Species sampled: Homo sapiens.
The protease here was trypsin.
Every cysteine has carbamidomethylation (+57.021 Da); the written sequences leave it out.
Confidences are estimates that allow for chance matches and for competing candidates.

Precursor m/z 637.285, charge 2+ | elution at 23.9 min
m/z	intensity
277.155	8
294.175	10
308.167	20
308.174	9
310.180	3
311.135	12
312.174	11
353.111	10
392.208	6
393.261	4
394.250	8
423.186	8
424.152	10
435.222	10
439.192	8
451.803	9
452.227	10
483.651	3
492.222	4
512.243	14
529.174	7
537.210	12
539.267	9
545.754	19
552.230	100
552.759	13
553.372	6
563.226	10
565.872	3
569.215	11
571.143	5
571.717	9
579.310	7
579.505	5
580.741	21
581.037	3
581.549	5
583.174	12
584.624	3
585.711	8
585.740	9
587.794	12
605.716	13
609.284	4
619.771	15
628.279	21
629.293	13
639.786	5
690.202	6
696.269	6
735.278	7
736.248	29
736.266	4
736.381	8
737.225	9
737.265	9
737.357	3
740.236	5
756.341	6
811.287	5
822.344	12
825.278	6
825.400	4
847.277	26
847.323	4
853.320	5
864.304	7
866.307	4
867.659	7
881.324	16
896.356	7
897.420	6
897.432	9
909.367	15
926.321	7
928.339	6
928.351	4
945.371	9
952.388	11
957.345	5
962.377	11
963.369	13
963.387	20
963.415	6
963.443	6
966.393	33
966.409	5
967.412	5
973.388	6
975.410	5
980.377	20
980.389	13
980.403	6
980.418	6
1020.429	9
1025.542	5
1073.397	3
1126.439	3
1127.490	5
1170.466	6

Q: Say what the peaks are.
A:
y2-NH3 277.155
b3 308.174
b5 452.227
y9++ 552.230
y5 579.310
y10++ 580.741
precursor-H2O++ 628.279
y6 822.344
a8 853.320
b8 881.324
y7 909.367
a9 952.388
b9-H2O 962.377
y8 966.393
b9 980.389

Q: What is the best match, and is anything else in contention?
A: LGHGSY(+79.97)GEVFK
Assignment confidence: 99%

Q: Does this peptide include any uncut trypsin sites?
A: Count: 0.